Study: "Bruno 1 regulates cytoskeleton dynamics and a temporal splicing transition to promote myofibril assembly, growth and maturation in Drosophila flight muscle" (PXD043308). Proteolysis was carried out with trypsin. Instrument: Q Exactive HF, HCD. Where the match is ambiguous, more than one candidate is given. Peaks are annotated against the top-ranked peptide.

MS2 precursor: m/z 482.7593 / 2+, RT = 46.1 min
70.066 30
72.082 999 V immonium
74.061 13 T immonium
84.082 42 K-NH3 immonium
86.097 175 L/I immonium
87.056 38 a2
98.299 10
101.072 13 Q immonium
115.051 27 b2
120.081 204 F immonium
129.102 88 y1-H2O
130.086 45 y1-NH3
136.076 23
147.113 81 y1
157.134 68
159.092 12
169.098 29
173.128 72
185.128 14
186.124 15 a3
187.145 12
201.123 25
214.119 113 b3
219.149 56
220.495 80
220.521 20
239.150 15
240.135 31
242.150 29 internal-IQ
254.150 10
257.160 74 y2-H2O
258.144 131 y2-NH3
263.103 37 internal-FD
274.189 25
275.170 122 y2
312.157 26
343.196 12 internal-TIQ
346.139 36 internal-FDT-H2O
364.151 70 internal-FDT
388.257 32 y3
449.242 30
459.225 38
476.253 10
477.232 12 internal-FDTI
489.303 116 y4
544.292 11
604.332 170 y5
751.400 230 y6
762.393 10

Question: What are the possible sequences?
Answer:
  GGVFDTIQK (prob. 0.99)

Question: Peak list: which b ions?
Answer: b2 and b3.

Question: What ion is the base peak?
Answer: m/z 72.082 is V immonium: the immonium ion of valine.

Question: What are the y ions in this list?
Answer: y1, y2, y3, y4, y5 and y6.